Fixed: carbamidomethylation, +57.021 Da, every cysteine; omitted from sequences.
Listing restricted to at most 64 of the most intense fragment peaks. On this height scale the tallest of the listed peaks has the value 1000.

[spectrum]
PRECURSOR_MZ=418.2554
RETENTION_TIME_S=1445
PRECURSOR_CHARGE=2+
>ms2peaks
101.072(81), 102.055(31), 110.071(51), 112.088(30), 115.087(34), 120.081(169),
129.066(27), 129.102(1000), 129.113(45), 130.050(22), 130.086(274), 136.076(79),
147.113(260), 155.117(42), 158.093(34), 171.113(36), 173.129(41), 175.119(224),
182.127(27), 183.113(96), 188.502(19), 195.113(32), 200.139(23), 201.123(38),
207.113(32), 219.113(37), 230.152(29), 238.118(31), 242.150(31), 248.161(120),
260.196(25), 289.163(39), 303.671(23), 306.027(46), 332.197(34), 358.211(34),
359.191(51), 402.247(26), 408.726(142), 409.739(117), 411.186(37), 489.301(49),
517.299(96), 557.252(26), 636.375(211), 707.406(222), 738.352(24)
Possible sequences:
- KAFLQTK [99%]
Modifications: none; Calculated mass: 834.4963 Da; Precursor error: -0.1 ppm; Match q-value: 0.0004; Source protein: Zinc finger and BTB domain-containing protein 7B (ZBTB7B, O15156); Measured neutral mass: 834.496 Da; Order not fixed by the main ion series: L4-Q5
What each peak is: 101.072 -> immonium Q | 120.081 -> immonium F | 129.102 -> y1-H2O | 130.086 -> y1-NH3 | 147.113 -> y1 | 182.127 -> b2-H2O | 183.113 -> b2-NH3 | 200.139 -> b2 | 219.113 -> AF internal | 230.152 -> y2-H2O | 242.150 -> LQ internal | 248.161 -> y2 | 332.197 -> AFL internal | 358.211 -> y3-H2O | 359.191 -> y3-NH3 | 409.739 -> parent-NH3^2+ | 489.301 -> y4 | 636.375 -> y5 | 707.406 -> y6

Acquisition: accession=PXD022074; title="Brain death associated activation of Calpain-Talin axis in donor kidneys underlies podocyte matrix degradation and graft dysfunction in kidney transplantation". Sampled organism(s): Homo sapiens. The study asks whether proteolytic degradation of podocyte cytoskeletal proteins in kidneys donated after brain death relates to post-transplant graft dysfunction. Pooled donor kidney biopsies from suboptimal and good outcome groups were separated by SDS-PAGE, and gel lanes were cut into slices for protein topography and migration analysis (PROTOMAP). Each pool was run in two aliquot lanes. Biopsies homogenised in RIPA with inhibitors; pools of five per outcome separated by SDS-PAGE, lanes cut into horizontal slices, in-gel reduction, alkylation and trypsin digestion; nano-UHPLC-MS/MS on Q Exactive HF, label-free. Sample conditions: run type: fraction series; material: kidney cortex biopsy, pooled; fraction: gel slice 11. Proteins were proteolysed with trypsin. Instrument | Q Exactive HF.